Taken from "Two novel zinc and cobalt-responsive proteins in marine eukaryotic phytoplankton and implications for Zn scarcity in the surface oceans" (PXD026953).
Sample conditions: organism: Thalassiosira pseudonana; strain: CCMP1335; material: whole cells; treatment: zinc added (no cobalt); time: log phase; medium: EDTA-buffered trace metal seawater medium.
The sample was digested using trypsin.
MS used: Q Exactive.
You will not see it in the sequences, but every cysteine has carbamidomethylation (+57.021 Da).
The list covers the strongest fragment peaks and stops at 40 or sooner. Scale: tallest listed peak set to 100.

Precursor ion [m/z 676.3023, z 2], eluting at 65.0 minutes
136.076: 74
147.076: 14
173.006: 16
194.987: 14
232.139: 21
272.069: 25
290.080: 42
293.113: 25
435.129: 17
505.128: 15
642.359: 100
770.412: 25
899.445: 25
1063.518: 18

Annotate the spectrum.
{"232.14": "y(2)+ +GR", "642.36": "y(6)+", "770.41": "y(7)+ +Q", "899.45": "y(8)+ +E", "290.08": "b(2)+ +EC", "272.07": "b(2)-H2O+", "435.13": "b(3)-H2O+", "293.11": "YE internal", "136.08": "Y immonium"}

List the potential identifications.
ECYEQPEAIGR
Probability correct: 99%

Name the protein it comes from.
Glutamine--fructose-6-phosphate aminotransferase [isomerizing] (THAPSDRAFT_39696, B8BVN5, Thalassiosira pseudonana), residues 253 to 263.

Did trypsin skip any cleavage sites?
None present.

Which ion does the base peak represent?
The signal at m/z 642.359 corresponds to y(6)+, namely the last 6 residues (PEAIGR), charge 1+.

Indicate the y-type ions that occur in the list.
y2, y6, y7 and y8.